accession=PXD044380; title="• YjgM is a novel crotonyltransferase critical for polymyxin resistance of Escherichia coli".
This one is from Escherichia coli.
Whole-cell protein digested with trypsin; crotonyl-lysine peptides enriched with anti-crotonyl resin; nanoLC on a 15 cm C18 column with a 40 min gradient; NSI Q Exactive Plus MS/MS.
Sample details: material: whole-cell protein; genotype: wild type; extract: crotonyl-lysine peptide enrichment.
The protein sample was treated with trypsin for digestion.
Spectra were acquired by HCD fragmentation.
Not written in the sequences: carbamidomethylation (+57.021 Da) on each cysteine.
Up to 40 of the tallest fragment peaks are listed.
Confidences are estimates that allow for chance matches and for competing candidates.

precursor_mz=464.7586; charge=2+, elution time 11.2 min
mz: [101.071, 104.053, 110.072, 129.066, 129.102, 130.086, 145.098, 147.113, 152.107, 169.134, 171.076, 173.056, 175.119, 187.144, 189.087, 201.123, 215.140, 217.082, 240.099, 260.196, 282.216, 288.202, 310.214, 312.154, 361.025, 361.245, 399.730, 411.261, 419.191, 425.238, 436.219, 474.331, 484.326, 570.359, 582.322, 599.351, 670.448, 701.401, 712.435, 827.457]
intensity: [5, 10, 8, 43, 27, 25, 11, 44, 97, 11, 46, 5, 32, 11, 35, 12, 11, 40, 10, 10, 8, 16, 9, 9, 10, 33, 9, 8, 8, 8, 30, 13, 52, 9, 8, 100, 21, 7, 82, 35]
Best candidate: TDIDK[Crotonyl]IR, 0.99
Elemental formula: C40H69N11O14
Theoretical neutral mass: 927.5025 Da
Explained intensity: 45%
Cleavages seen: 6 of 6
Organism: Escherichia coli
Precursor neutral mass: 927.503 Da
Residues whose order the peaks leave open: none
Ions assigned:
ion	m/z
y(4)	599.351
y(5)	712.435
y(3)	484.326
b(2)	217.082
y(6)	827.457
a(2)	189.087
y(1)	175.119
y(2)	288.202
b(3)-H2O	312.154
internal-K[Crotonyl]I	310.214
internal-K[Crotonyl]I-CO	282.216
internal-IDK[Crotonyl]	425.238
y(4)-NH3	582.322